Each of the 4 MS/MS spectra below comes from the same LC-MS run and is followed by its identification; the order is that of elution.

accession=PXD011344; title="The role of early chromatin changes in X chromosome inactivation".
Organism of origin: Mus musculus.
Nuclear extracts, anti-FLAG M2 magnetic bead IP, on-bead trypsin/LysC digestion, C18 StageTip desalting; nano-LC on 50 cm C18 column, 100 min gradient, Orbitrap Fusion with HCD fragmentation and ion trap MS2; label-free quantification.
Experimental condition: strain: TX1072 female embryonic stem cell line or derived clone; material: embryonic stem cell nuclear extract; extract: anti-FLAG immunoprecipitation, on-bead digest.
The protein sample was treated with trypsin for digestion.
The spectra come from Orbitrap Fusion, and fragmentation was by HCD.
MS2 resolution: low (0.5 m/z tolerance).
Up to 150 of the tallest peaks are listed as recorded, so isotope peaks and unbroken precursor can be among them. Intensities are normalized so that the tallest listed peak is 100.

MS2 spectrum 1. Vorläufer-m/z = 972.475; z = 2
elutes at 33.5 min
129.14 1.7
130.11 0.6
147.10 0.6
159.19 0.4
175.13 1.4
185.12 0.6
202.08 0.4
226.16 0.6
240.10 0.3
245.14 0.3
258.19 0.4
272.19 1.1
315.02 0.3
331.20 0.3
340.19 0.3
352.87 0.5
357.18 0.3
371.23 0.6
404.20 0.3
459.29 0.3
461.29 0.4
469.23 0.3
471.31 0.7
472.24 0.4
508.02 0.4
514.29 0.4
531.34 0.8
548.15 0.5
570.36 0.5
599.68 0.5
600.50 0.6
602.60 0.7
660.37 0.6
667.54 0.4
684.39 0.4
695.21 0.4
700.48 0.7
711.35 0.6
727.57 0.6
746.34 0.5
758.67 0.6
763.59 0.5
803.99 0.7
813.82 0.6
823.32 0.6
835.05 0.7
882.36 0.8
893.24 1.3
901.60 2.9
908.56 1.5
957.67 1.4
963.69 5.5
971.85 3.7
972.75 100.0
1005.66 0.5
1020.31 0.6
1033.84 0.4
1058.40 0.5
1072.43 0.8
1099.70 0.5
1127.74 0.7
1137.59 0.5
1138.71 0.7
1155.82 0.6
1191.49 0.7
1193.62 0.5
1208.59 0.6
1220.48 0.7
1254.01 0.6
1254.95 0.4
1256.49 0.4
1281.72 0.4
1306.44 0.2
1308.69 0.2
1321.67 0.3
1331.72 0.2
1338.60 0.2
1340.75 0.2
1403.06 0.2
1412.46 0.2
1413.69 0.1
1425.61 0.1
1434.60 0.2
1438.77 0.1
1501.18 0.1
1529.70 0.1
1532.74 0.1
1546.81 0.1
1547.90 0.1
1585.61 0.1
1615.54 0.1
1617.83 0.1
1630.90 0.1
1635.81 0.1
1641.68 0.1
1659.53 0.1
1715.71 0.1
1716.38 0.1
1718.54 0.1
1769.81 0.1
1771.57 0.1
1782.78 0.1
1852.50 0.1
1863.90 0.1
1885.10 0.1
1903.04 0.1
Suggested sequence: AAPSAGSAAAAAEEEESRLR (0.99)
Mods: none
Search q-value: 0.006
Fragment matches:
175.13,y1
240.10,b3
531.34,y4
660.37,y5
684.39,b9
901.60,y18(2+)
963.69,p-H2O(2+)
1137.59,b14-H2O
1256.49,a15
1331.72,y12
1529.70,y15-NH3
1769.81,b19

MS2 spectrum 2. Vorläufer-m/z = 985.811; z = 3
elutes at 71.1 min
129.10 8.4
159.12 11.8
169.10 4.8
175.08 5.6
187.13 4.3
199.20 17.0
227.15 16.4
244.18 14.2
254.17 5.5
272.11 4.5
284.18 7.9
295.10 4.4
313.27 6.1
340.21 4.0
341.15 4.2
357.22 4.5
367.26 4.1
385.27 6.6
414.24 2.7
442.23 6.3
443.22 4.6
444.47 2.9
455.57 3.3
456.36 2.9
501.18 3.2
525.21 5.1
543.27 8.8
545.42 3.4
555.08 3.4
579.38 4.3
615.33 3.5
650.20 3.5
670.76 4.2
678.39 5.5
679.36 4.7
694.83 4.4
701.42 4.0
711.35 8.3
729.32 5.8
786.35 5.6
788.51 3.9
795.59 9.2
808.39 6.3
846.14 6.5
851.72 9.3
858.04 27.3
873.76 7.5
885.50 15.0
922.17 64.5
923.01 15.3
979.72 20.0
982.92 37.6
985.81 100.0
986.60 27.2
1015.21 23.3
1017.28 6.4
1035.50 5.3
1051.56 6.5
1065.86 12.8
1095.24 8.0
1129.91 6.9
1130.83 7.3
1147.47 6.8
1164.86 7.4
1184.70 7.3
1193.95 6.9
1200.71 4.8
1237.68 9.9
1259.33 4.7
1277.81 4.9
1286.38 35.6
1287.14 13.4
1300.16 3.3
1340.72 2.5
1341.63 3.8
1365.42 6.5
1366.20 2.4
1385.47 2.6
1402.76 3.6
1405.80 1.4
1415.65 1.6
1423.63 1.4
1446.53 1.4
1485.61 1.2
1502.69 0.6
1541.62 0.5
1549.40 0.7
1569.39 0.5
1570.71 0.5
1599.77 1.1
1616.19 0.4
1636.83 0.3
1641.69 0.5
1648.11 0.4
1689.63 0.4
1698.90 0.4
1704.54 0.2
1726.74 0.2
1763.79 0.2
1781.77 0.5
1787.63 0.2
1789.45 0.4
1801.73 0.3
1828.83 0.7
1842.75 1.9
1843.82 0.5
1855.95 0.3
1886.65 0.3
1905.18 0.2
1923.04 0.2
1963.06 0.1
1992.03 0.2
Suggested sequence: LLGTPSQETWPGVSSNDEFKNYNFPK (0.99)
Mods: none
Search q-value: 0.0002
Fragment matches:
129.10,y1-H2O
159.12,imm. W
199.20,a2
227.15,b2
244.18,y2
284.18,b3
357.22,a4
367.26,b4-H2O
385.27,b4
650.20,y5-H2O
786.35,y13-H2O(2+)
795.59,y13(2+)
808.39,b8-H2O
858.04,y22(3+)
873.76,y15(2+)
885.50,b17(2+)
922.17,y16(2+)
979.72,p-H2O(3+)
1015.21,y17(2+)
1065.86,y18(2+)
1129.91,y19(2+)
1193.95,y20(2+)
1237.68,y21(2+)
1286.38,y22(2+)
1365.42,y24(2+)
1415.65,y11
1842.75,y16
1843.82,y16 iso1

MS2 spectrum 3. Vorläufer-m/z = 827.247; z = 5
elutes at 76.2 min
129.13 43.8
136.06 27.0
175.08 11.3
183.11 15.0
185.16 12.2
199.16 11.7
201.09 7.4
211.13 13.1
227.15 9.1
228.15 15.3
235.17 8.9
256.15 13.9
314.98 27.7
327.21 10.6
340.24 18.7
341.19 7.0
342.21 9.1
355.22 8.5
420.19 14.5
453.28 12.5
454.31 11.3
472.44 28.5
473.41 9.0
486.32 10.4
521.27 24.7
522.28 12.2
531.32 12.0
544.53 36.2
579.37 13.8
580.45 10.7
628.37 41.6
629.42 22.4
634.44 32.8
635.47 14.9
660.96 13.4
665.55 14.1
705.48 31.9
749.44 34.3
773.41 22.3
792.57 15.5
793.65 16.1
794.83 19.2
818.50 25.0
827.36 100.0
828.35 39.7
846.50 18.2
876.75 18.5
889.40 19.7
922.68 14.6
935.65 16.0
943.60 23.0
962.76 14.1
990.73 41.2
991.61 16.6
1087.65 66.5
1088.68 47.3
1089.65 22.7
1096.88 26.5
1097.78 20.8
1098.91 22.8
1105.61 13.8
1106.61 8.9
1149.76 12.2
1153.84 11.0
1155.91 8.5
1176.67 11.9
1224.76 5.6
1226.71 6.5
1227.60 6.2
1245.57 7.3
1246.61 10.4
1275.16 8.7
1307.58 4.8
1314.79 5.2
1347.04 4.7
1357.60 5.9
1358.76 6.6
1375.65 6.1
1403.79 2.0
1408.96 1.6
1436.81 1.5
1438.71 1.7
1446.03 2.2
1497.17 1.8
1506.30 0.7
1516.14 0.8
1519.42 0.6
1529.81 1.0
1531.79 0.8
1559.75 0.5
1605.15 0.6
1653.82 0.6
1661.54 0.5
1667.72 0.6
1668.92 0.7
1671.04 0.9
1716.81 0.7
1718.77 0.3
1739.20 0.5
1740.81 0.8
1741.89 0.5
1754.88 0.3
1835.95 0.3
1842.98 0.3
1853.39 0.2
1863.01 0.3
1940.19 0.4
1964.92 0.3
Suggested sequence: QGSFTIDKPSSNIPIELIPHINKQNSSVPTALALTSASR (0.90)
Mods: none
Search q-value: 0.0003
Fragment matches:
175.08,y1
256.15,b3-NH3
420.19,y4 or b4
521.27,b5 or y5
531.32,b10(2+)
544.53,y11(2+)
634.44,y6
635.47,y6 iso1
705.48,y7
749.44,b7
793.65,b15(2+)
818.50,y8
990.73,y10
991.61,y10 iso1
1087.65,y11
1088.68,y11 iso1
1096.88,y21(2+)
1105.61,b31(3+)
1245.57,b12-NH3
1358.76,b13-NH3
1375.65,b13

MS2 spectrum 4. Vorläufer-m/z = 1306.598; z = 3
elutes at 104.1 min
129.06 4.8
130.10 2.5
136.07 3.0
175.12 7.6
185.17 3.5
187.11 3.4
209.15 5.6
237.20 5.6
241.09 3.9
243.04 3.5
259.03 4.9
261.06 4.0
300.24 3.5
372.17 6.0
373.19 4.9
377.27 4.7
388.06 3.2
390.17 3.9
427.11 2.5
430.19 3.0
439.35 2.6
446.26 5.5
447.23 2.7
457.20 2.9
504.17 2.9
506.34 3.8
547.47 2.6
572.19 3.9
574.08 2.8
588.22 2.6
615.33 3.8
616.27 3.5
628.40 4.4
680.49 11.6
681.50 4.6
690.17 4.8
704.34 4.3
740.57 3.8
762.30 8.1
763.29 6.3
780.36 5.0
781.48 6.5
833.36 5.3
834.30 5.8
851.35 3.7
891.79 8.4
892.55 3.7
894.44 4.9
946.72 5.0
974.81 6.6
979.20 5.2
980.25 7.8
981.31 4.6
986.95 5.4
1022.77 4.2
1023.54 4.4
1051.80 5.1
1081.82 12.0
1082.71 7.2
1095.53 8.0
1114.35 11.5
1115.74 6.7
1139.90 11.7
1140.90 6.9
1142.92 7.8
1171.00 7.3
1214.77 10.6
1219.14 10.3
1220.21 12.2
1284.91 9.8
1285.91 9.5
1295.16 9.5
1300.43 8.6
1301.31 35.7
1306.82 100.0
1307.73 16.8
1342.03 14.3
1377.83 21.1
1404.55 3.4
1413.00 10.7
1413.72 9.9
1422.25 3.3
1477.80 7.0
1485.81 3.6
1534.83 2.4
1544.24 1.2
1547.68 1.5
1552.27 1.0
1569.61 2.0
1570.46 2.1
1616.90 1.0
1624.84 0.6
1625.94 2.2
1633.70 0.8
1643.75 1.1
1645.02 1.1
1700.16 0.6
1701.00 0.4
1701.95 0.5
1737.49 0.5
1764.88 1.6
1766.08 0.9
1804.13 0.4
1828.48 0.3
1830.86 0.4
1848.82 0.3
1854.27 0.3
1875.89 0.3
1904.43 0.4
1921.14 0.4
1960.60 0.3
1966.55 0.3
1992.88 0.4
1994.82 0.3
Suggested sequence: EMEENFALEAANYEDTIGRLQDEIQNMKEEMAR (0.99)
Mods: none
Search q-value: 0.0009
Fragment matches:
136.07,imm. Y
175.12,y1
243.04,b2-H2O
261.06,b2
372.17,b3-H2O
377.27,y3
390.17,b3
506.34,y4
547.47,b9(2+)
615.33,b5-H2O
690.17,y11(2+)
762.30,b6-H2O
780.36,b6
833.36,b7-H2O
834.30,b7-NH3
851.35,b7
894.44,y7
974.81,y16(2+)
1023.54,y26(3+)
1081.82,y18(2+)
1139.90,b20-H2O(2+)
1220.21,y31(3+)
1284.91,y21(2+)
1342.03,y22(2+)
1377.83,y23(2+)
1413.00,y24(2+)
1477.80,y25(2+)
1643.75,y28(2+)
1764.88,y30(2+)